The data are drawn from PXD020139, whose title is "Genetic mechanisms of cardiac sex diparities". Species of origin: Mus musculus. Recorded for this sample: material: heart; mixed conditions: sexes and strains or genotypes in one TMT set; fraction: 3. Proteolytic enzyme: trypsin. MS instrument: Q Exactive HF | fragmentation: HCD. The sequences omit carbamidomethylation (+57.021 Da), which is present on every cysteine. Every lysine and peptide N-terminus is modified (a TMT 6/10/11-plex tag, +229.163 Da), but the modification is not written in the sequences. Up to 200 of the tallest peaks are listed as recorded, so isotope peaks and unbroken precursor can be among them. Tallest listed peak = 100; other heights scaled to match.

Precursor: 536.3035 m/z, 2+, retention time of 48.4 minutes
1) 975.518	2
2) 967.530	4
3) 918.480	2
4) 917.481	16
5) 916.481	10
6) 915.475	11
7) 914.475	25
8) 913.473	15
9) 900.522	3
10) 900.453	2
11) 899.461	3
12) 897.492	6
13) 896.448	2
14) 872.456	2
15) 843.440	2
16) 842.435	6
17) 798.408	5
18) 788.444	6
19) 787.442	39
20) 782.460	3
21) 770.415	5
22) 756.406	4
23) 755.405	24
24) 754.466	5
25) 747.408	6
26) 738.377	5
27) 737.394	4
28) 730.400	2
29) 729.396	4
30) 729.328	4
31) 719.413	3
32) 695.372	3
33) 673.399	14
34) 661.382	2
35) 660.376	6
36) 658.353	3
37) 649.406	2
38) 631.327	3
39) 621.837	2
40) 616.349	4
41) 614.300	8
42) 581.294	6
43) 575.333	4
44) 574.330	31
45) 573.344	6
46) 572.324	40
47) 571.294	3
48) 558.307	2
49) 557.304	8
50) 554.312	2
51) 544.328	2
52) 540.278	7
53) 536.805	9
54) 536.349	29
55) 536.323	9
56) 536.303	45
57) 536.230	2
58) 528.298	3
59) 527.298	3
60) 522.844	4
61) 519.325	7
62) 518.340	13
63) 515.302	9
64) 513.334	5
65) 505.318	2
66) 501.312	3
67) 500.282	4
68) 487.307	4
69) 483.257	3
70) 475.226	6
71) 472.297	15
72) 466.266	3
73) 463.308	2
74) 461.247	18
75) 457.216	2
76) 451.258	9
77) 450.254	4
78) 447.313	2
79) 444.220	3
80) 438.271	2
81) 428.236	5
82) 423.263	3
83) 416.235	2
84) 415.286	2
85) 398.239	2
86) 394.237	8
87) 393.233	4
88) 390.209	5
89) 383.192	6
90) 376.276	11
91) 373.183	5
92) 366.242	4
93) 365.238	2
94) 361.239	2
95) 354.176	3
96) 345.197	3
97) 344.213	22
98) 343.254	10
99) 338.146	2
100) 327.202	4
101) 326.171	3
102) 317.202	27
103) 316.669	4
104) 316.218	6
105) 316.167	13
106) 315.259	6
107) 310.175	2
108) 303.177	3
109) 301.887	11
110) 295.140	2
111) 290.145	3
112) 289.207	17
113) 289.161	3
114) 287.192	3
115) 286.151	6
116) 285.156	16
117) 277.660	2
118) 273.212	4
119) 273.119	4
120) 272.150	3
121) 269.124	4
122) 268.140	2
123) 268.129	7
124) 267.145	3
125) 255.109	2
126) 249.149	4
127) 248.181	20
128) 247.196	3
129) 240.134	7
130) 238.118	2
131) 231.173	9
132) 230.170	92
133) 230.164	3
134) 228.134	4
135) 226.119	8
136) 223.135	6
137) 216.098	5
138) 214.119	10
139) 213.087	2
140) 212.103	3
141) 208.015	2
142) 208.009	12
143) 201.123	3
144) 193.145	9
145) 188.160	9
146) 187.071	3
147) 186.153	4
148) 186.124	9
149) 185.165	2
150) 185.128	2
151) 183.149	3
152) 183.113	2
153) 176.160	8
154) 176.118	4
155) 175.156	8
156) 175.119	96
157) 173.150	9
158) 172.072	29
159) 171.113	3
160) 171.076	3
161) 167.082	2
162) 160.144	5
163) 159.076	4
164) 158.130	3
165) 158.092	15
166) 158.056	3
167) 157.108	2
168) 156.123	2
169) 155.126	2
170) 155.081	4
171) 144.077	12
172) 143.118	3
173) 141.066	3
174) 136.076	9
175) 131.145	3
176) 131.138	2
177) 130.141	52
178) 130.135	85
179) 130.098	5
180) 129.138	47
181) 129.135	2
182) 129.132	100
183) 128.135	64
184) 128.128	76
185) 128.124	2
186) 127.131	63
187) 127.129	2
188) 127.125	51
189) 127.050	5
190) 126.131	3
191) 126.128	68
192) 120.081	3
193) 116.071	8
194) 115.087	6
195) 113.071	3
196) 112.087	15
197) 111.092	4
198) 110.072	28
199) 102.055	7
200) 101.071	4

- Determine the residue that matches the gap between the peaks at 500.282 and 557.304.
  The peaks are 57.022 apart, matching glycine (G) with residue mass 57.021.

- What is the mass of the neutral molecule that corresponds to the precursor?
  Taking the proton mass 1.00728 off the m/z and then multiplying by 2 gives 1070.592 Da.

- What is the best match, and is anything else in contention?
  SPTGPLDR 0.98

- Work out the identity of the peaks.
  129.132 tag reporter, 175.119 y(1), 230.170 cleaved tag, 130.135 tag reporter, 128.128 tag reporter, 126.128 tag reporter, 128.135 tag reporter, 127.131 tag reporter, 130.141 tag reporter, 127.125 tag reporter, 129.138 tag reporter, 536.303 prec^2, 572.324 b(4), 317.202 b(1), 755.405 y(7), 289.207 a(1), 158.092 y(1)-NH3, 112.087 imm R-NH3, 536.805 prec^2+i, 515.302 b(3), 231.173 cleaved tag+i, 557.304 y(5), 540.278 y(5)-NH3, 897.492 b(7), 581.294 int(PTGPLD), 383.192 int(GPLD), 754.466 a(6), 738.377 y(7)-NH3, 273.119 y(2)-NH3, 487.307 a(3), 500.282 y(4), 737.394 y(7)-H2O, 756.406 y(7)+i, 658.353 y(6), 326.171 int(PLD), 131.145 tag reporter, 483.257 y(4)-NH3, 782.460 b(6), 290.145 y(2), 527.298 prec-H2O^2, 466.266 int(PTGPL), 126.131 tag reporter, 544.328 a(4), 127.129 tag reporter, 558.307 y(5)+i, 157.108 y(1)-H2O, 129.135 tag reporter, 131.138 tag reporter, 554.312 b(4)-H2O, 128.124 tag reporter
Further peaks fit a co-eluting peptide: IETSSLDGENRR/3 at m/z 535.95, with 472.297 b(2), 573.344 b(3), 631.327 y(5), 660.376 b(4), 747.408 b(5), 975.518 b(7)